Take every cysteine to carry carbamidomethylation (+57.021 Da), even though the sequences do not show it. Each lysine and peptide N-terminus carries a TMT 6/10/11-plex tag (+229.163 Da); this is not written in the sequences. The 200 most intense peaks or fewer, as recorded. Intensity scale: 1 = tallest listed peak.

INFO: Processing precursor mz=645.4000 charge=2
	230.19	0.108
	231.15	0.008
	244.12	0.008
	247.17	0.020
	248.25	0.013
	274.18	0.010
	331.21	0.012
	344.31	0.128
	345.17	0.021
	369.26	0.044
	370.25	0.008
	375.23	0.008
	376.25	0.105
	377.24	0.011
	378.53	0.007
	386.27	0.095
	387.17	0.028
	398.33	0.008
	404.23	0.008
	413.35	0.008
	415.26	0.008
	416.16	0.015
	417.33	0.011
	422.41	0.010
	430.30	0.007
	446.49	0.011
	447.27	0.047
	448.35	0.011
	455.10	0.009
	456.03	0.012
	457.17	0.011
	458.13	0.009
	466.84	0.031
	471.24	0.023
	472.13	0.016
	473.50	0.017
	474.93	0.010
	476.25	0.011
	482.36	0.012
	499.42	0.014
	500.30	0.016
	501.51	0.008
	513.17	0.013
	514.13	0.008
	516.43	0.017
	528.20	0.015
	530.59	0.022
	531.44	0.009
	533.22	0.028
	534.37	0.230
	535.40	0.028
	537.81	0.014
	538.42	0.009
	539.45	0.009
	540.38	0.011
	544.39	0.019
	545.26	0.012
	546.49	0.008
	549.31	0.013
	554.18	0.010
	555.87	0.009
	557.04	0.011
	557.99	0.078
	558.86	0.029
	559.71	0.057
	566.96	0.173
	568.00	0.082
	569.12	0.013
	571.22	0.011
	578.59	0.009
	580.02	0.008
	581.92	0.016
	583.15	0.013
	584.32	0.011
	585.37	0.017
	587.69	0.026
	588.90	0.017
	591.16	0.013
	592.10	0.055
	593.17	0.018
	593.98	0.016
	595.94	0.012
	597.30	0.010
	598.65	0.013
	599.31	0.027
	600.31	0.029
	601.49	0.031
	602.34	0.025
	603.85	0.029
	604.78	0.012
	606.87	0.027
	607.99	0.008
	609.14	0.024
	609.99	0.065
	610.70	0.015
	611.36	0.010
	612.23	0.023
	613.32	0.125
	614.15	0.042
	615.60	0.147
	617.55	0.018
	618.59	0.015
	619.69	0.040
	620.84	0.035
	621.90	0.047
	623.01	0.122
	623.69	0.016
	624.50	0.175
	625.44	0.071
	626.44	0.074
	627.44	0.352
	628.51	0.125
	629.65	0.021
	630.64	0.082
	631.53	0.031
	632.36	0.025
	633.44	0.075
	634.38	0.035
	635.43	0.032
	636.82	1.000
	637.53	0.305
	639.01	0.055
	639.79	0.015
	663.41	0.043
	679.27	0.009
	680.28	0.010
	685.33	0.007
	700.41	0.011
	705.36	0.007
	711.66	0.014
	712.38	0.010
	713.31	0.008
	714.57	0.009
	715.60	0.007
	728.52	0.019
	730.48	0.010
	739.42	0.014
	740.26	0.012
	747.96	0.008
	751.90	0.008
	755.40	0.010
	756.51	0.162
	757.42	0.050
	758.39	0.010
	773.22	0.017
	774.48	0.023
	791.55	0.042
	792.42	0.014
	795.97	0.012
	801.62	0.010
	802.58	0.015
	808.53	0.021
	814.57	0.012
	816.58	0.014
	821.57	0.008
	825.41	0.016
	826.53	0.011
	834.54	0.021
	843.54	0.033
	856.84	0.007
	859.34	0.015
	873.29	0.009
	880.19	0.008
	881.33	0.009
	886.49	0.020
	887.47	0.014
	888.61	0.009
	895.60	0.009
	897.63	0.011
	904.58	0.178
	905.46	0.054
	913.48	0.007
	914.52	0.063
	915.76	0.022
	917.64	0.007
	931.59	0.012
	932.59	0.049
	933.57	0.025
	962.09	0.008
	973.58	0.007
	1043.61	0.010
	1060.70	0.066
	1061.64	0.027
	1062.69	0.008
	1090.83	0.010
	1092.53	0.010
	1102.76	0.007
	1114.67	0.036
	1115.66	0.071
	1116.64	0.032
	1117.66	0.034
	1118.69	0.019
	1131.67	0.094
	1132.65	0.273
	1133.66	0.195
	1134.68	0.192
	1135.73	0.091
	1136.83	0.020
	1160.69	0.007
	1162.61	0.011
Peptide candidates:
- RIQESAK 99%
Modifications: only the fixed ones
Formula: C50[13C]8H102N14[15N]2O16
Explained intensity: 34%
Bond coverage: 6 of 6
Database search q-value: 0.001
Protein: Uveal autoantigen with coiled-coil domains and ankyrin repeats (UACA, Q9BZF9)
Protein positions: 1306-1312
Protein's organism: Homo sapiens
Order taken from the database: none
Interpreted peaks:
mz,ion
376.25,y1
377.24,y1 isotope
386.27,b1
387.17,b1 isotope
447.27,y2
448.35,y2 isotope
534.37,y3
535.40,y3 isotope
627.44,b3
628.51,b3 isotope
636.82,p-H2O++
663.41,y4
756.51,b4
757.42,b4 isotope
774.48,y5-NH3
791.55,y5
792.42,y5 isotope
843.54,b5
904.58,y6
905.46,y6 isotope
914.52,b6

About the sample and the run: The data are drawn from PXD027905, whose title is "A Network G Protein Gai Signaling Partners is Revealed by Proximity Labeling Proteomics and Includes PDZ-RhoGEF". The origin of the sample is Homo sapiens. Digestion was done with trypsin. Spectra from Orbitrap Fusion, fragmentation method CID. Fragments were measured at unit resolution, so match them within 0.5 m/z.